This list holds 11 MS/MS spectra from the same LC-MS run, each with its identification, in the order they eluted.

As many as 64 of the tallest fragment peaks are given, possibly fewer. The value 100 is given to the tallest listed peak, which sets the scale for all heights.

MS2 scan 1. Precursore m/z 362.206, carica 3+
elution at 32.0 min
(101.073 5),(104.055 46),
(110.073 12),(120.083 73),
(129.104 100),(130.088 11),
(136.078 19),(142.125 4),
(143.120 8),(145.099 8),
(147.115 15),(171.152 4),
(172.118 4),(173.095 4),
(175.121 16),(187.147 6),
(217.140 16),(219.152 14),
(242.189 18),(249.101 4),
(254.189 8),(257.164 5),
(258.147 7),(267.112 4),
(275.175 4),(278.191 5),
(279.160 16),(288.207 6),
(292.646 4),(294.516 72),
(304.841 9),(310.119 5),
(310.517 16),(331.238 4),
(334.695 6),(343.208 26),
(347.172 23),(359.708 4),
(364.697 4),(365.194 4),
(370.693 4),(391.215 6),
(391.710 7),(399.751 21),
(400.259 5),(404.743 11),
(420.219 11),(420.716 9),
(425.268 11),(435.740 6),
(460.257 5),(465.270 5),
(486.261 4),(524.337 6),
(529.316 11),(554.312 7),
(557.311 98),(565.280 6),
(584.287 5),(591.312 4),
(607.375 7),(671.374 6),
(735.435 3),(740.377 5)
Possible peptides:
  ITAQM[+15.9949]VHIR (90%)
Theoretical neutral mass: 1083.5859 Da
Matched intensity: 16%
Order not fixed by the main ion series: A3-Q4
Assigned peaks: 101.073 [imm. Q]; 104.055 [imm. M]; 110.073 [imm. H]; 175.121 [y1+]; 187.147 [a2+]; 288.207 [y2+]; 391.710 [y6-NH3++]; 425.268 [y3+]; 435.740 [y7++]; 486.261 [y8++]; 524.337 [y4+]; 607.375 [y5-CH4SO+]; 671.374 [y5+]; 735.435 [y6-CH4SO+]

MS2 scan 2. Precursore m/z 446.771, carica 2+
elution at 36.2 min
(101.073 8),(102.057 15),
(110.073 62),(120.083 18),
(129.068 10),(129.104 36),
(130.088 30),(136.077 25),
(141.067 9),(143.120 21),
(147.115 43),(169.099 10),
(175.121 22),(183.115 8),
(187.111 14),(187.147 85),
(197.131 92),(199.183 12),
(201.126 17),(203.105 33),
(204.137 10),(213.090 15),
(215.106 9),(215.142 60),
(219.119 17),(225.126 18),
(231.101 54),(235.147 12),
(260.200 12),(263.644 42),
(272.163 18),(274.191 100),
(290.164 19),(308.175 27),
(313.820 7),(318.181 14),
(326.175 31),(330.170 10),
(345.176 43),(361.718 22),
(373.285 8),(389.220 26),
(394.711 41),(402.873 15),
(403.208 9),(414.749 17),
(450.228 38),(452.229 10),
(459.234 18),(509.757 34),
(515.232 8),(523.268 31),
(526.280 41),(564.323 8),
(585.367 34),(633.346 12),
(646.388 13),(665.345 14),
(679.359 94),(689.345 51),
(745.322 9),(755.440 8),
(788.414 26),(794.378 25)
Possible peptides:
  GLHPDLIK (99%)
Theoretical neutral mass: 891.5178 Da
Matched intensity: 19%
Order not fixed by the main ion series: G1-L2, P4-D5
Assigned peaks: 110.073 [imm. H]; 129.104 [y1-H2O+]; 130.088 [y1-NH3+]; 143.120 [a2+]; 147.115 [y1+]; 260.200 [y2+]; 290.164 [b3-H2O+]; 308.175 [b3+]; 361.718 [y6++]; 373.285 [y3+]; 585.367 [y5+]; 633.346 [b6+]

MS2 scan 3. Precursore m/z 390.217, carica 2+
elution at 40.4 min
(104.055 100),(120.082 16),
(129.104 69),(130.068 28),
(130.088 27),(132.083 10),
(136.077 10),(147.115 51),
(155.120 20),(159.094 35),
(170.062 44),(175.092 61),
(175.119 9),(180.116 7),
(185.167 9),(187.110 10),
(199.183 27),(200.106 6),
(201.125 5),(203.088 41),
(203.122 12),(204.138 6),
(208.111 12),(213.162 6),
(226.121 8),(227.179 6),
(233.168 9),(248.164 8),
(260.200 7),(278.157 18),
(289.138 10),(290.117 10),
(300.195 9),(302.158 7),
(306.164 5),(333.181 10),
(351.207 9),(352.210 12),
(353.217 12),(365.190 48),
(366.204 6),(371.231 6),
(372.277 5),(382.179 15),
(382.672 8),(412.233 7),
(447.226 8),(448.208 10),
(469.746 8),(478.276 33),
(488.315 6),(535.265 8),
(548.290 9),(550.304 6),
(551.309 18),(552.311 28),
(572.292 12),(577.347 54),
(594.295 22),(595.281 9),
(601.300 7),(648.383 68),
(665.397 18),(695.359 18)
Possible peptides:
  MAVISMK (99%)
Theoretical neutral mass: 778.4081 Da
Matched intensity: 51%
Order not fixed by the main ion series: none
Assigned peaks: 104.055 [imm. M]; 129.104 [y1-H2O+]; 130.088 [y1-NH3+]; 147.115 [y1+]; 175.092 [a2+]; 185.167 [int VI-CO]; 201.125 [int IS]; 203.088 [b2+]; 213.162 [int VI]; 278.157 [y2+]; 300.195 [int VIS]; 302.158 [b3+]; 365.190 [y3+]; 371.231 [int AVIS]; 478.276 [y4+]; 577.347 [y5+]; 648.383 [y6+]

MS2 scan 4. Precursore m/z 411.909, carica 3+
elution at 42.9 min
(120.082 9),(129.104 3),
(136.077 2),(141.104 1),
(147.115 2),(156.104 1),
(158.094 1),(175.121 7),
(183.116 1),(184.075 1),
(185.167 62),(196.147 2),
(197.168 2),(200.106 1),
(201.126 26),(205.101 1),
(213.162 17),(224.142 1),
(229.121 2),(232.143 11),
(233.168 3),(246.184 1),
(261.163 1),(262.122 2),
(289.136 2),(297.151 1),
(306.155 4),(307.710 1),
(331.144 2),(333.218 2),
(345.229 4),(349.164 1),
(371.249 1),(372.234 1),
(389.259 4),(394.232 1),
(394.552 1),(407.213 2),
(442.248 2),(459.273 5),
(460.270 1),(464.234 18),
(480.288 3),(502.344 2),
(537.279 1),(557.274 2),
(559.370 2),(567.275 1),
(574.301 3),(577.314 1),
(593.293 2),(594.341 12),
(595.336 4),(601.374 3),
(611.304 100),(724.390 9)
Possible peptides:
  KFILGTDNIGR (99%)
Theoretical neutral mass: 1232.6877 Da
Matched intensity: 15%
Order not fixed by the main ion series: K1-I3
Assigned peaks: 120.082 [imm. F]; 158.094 [y1-NH3+]; 175.121 [y1+]; 232.143 [y2+]; 345.229 [y3+]; 371.249 [b3-H2O+]; 372.234 [b3-NH3+]; 389.259 [b3+]; 442.248 [y4-NH3+]; 459.273 [y4+]; 502.344 [b4+]; 557.274 [y5-NH3+]; 559.370 [b5+]; 574.301 [y5+]

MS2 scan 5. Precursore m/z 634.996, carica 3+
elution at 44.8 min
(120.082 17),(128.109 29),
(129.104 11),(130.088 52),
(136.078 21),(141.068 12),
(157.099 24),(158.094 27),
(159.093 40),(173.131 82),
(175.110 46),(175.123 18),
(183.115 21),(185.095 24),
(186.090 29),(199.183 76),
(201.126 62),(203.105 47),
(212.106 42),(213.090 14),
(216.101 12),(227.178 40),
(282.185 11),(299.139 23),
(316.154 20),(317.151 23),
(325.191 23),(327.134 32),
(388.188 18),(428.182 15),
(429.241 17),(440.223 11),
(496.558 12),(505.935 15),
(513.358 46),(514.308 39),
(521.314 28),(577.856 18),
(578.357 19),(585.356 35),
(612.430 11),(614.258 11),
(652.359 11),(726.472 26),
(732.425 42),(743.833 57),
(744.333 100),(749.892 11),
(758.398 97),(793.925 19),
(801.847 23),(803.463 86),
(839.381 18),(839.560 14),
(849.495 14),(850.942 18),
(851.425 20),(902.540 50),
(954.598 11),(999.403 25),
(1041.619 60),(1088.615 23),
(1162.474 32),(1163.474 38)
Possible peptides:
  TTNAPDNTWVAFAPNKR (99%)
Theoretical neutral mass: 1901.9384 Da
Matched intensity: 37%
Order not fixed by the main ion series: P5-D6, N7-T8, A13-K16
Assigned peaks: 120.082 [imm. F]; 158.094 [y1-NH3+]; 159.093 [imm. W]; 175.110 [a2+]; 175.123 [y1+]; 185.095 [b2-H2O+]; 203.105 [b2+]; 299.139 [b3-H2O+]; 317.151 [b3+]; 327.134 [int PDN]; 388.188 [b4+]; 428.182 [int PDNT]; 585.356 [y5+]; 652.359 [y11++]; 732.425 [y6+]; 749.892 [y13-NH3++]; 758.398 [y13++]; 793.925 [y14++]; 803.463 [y7+]; 850.942 [y15++]; 902.540 [y8+]; 1088.615 [y9+]
Apparently also in the isolation window: ILSDLNVPLKR (2+, m/z 634.40): 227.178 [b2+]; 429.241 [b4+]; 513.358 [y4+]; 612.430 [y5+]; 726.472 [y6+]; 839.560 [y7+]; 1041.619 [y9+]

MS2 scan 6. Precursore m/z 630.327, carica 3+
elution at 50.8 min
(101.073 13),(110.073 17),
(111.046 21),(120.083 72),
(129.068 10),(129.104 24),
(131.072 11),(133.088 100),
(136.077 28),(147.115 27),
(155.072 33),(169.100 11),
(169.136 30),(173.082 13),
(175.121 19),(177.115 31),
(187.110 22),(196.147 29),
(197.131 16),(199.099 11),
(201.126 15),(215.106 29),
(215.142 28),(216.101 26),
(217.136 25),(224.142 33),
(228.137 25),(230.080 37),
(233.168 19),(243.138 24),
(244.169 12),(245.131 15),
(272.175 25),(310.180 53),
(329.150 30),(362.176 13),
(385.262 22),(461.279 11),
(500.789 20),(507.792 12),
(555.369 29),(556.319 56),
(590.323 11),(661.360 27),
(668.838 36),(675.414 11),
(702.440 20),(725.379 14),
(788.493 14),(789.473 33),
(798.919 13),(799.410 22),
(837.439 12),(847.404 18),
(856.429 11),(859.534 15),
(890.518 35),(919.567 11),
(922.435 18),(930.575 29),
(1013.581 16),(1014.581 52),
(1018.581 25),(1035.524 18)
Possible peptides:
  TNFTQHALSDIAELNSK (90%)
Theoretical neutral mass: 1887.9327 Da
Matched intensity: 15%
Protein: RepB family plasmid replication initiator protein (KII88_03615, A0AB35FYX5)
Order not fixed by the main ion series: T1-N2, F3-I11, L14-S16
Assigned peaks: 101.073 [imm. Q]; 110.073 [imm. H]; 120.083 [imm. F]; 129.104 [y1-H2O+]; 147.115 [y1+]; 216.101 [b2+]; 461.279 [y4+]; 590.323 [y5+]; 661.360 [y6+]; 837.439 [y15++]

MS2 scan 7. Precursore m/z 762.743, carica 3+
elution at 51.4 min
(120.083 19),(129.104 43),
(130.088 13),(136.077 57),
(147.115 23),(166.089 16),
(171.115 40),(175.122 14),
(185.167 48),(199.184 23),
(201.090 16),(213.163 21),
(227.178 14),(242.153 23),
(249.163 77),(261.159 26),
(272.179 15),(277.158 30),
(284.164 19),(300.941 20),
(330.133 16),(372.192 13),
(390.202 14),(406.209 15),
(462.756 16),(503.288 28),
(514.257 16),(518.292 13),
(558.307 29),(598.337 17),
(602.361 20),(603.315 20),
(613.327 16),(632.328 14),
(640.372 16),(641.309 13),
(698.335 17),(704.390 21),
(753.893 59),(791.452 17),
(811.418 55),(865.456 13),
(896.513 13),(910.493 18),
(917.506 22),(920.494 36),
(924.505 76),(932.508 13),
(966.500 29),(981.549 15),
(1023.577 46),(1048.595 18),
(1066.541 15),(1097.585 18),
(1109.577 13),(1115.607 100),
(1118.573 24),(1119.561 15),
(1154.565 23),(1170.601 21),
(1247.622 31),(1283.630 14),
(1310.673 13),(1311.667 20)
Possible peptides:
  IIGHNFELVM[+15.9949]PTTDVVIENK selected as M+1 (90%)
Theoretical neutral mass: 2284.1773 Da
Matched intensity: 41%
Order not fixed by the main ion series: G3-E7, P11-T12, T13-V15
Assigned peaks: 120.083 [imm. F]; 129.104 [y1-H2O+]; 130.088 [y1-NH3+]; 147.115 [y1+]; 199.184 [a2+]; 227.178 [b2+]; 261.159 [y2+]; 372.192 [y3-H2O+]; 390.202 [y3+]; 406.209 [b7++]; 462.756 [b8++]; 503.288 [y4+]; 514.257 [int PTTDV]; 558.307 [y10++]; 602.361 [y5+]; 613.327 [int PTTDVV]; 811.418 [b7+]; 896.513 [a8+]; 917.506 [y8+]; 924.505 [b8+]; 1023.577 [b9+]; 1115.607 [y10+]; 1170.601 [b10+]
Apparently also in the isolation window: EAEFKEELFNLR (2+, m/z 762.90): 175.122 [y1+]; 201.090 [b2+]; 330.133 [b3+]; 791.452 [y6+]; 920.494 [y7+]; 1048.595 [y8+]

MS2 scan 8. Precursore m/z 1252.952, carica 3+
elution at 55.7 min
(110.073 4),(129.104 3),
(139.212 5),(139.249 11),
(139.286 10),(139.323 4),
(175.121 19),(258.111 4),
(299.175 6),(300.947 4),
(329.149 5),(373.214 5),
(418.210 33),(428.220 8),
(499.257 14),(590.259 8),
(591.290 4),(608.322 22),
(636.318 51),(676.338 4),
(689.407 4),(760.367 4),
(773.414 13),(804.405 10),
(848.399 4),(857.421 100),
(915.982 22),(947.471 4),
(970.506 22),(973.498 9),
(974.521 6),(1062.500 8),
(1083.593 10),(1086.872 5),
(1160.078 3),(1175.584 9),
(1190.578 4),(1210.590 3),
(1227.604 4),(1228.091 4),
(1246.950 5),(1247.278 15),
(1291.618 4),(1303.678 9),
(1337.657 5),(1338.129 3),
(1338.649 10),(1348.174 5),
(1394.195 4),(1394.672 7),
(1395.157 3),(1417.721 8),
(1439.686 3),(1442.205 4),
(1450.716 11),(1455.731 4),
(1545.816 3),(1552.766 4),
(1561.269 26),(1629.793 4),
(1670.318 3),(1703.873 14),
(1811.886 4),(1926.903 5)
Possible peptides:
  AVQEAHPDVDIYTGSLDDGLDKNGYIIPGLGDAGDR (99%)
Theoretical neutral mass: 3755.7915 Da
Matched intensity: 78%
Order not fixed by the main ion series: A1-Q3, P7-D8, G14-D17, G19-D21, G24-Y25, G29-L30, G31-D32, A33-D35
Assigned peaks: 110.073 [imm. H]; 175.121 [y1+]; 258.111 [int QE]; 299.175 [b3+]; 329.149 [int QEA]; 418.210 [y4+]; 428.220 [b4+]; 499.257 [b5+]; 590.259 [y6+]; 608.322 [a6+]; 636.318 [b6+]; 760.367 [y8+]; 773.414 [y15++]; 848.399 [b8+]; 857.421 [y9+]; 915.982 [y18++]; 947.471 [b9+]; 970.506 [y10+]; 973.498 [y19++]; 1062.500 [b10+]; 1083.593 [y11+]; 1175.584 [b11+]; 1246.950 [parent-H2O+++]; 1247.278 [parent-NH3+++]; 1303.678 [y13+]; 1338.649 [b12+]; 1348.174 [y26++]; 1417.721 [y14+]; 1439.686 [b13+]; 1442.205 [b27-NH3++]; 1450.716 [b27++]; 1545.816 [y15+]; 1552.766 [y30-NH3++]; 1561.269 [y30++]; 1629.793 [y31++]; 1670.318 [b32++]; 1926.903 [b18+]

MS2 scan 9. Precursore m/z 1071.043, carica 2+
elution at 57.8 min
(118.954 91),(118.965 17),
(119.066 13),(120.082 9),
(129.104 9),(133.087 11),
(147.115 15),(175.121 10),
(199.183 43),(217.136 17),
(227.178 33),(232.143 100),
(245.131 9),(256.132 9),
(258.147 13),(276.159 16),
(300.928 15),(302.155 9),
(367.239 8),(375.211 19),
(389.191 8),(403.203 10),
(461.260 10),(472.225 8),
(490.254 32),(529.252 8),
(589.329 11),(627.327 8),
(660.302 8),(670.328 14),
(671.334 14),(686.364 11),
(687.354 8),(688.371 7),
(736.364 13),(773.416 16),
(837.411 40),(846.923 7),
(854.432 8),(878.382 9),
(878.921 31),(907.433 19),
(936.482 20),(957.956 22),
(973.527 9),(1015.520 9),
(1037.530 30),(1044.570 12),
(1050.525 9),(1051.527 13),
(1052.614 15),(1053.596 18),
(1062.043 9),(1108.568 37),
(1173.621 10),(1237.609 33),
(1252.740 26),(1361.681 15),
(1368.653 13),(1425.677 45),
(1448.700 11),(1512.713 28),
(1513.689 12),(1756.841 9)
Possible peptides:
  IITGPFSGMEATVTM[+15.9949]VDVEK (99%)
Theoretical neutral mass: 2140.0432 Da
Matched intensity: 56%
Order not fixed by the main ion series: P5-F6, D17-V18
Assigned peaks: 120.082 [imm. F]; 129.104 [y1-H2O+]; 147.115 [y1+]; 199.183 [a2+]; 217.136 [int PF-CO]; 227.178 [b2+]; 245.131 [int PF]; 256.132 [int TGP]; 258.147 [y2-H2O+]; 276.159 [y2+]; 302.155 [int GPF]; 367.239 [b4-H2O+]; 403.203 [int TGPF]; 490.254 [y4+]; 589.329 [y5+]; 736.364 [y6+]; 773.416 [y7-CH4SO+]; 837.411 [y7+]; 846.923 [y16-CH4SO++]; 878.921 [y16++]; 907.433 [y17++]; 936.482 [y8+]; 957.956 [y18++]; 973.527 [y9-CH4SO+]; 1037.530 [y9+]; 1044.570 [y10-CH4SO+]; 1062.043 [parent-H2O++]; 1108.568 [y10+]; 1173.621 [y11-CH4SO+]; 1237.609 [y11+]; 1361.681 [y13-CH4SO+]; 1368.653 [y12+]; 1425.677 [y13+]; 1512.713 [y14+]; 1756.841 [y16+]

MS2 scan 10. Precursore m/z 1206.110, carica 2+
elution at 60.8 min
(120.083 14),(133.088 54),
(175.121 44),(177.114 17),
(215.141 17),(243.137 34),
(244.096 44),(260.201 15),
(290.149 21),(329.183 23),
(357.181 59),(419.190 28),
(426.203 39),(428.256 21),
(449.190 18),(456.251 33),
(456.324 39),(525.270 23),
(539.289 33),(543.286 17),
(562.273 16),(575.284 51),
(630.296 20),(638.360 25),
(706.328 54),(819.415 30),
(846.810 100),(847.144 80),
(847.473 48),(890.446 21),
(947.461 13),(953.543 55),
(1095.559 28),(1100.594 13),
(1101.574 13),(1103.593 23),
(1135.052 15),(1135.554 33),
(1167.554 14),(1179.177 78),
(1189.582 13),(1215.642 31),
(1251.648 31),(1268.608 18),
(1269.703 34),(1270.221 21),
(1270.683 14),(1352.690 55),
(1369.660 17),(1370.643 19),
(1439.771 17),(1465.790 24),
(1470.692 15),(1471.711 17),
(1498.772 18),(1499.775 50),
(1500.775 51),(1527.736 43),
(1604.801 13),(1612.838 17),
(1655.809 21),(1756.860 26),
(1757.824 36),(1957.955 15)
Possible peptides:
  NGALVSITQGTTTNYAIMGVEDR (99%)
Theoretical neutral mass: 2410.1798 Da
Matched intensity: 23%
Order not fixed by the main ion series: N1-I7, N14-Y15, G19-V20
Assigned peaks: 175.121 [y1+]; 290.149 [y2+]; 419.190 [y3+]; 525.270 [b6-NH3+]; 575.284 [y5+]; 638.360 [b7-NH3+]; 706.328 [y6+]; 819.415 [y7+]; 890.446 [y8+]; 1167.554 [y10+]; 1268.608 [y11+]; 1369.660 [y12+]; 1470.692 [y13+]; 1527.736 [y14+]; 1655.809 [y15+]; 1756.860 [y16+]

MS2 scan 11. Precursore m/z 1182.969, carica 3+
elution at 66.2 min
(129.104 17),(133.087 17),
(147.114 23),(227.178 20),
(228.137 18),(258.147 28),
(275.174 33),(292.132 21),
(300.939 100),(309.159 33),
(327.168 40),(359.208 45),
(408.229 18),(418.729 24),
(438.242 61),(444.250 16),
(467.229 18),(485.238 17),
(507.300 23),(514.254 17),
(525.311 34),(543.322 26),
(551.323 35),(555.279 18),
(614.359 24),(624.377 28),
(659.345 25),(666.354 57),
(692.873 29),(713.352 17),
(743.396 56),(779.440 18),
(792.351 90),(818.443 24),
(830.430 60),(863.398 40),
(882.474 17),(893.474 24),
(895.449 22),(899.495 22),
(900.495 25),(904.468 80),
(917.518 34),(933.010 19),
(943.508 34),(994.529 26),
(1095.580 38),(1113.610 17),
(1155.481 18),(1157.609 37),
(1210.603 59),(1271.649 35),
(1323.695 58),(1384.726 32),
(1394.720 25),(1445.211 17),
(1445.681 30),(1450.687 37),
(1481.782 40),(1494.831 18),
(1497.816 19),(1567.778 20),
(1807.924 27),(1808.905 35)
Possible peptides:
  TALTNLMGQNLGGLIIEPTQSALDTTNIDLYQK (99%)
Theoretical neutral mass: 3545.8287 Da
Matched intensity: 46%
Order not fixed by the main ion series: T1-L6, M7-L11, I16-E17, P18-Q20
Assigned peaks: 129.104 [y1-H2O+]; 147.114 [y1+]; 228.137 [int LGG]; 258.147 [y2-NH3+]; 275.174 [y2+]; 309.159 [int PTQ-H2O]; 327.168 [int PTQ]; 438.242 [y3+]; 485.238 [int PTQSA]; 551.323 [y4+]; 614.359 [b6+]; 666.354 [y5+]; 779.440 [y6+]; 893.474 [y7+]; 895.449 [y16-H2O++]; 904.468 [y16++]; 994.529 [y8+]; 1095.580 [y9+]; 1157.609 [b11+]; 1210.603 [y10+]; 1271.649 [b13+]; 1323.695 [y11+]; 1384.726 [b14+]; 1394.720 [y12+]; 1481.782 [y13+]; 1497.816 [b15+]; 1807.924 [y16+]

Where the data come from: Protease for the digest: trypsin. MS2 spectra: HCD, acquired on Q Exactive HF-X.